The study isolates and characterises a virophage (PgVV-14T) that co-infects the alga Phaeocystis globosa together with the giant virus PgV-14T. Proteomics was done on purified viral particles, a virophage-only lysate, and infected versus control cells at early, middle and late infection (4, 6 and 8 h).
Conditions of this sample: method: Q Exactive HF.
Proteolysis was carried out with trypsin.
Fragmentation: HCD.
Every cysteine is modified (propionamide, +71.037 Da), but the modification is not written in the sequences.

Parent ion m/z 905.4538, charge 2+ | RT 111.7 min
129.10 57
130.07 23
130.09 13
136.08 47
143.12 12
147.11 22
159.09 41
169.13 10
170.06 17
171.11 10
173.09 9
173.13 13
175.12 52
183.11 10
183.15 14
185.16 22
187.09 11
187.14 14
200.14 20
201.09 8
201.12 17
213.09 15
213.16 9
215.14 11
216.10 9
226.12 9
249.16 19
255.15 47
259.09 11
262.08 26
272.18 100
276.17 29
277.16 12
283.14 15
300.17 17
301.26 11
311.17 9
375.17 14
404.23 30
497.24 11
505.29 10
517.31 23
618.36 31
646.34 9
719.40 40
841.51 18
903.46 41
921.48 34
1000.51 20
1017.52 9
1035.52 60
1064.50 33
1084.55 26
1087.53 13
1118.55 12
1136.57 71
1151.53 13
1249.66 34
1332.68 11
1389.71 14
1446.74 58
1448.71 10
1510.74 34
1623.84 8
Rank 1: WLGGM(ox)LTNW(ox)TTLQTR
Posterior probability: 90%
Mods: oxidation on M5 and oxidation on W9; Formula: C80H124N22O24S; Precursor mass error: +2.8 ppm; Bond coverage: 12 of 14; Order taken from the database: G3-M5
Fragment matches:
175.12 → y1
276.17 → y2
404.23 → y3
517.31 → y4
618.36 → y5
719.40 → y6
921.48 → y7
1035.52 → y8
1136.57 → y9
1249.66 → y10
1510.74 → y13
1623.84 → y14
300.17 → b2
903.46 → y7-H2O
1017.52 → y8-H2O
1118.55 → y9-H2O
1389.71 → y12-CH4SO
1446.74 → y13-CH4SO
272.18 → a2
143.12 → int(LG-CO)
171.11 → int(LG)
187.14 → int(LT-CO)
215.14 → int(LT)
216.10 → int(TN)
262.08 → int(GGM(ox))
375.17 → int(LGGM(ox))
159.09 → imm W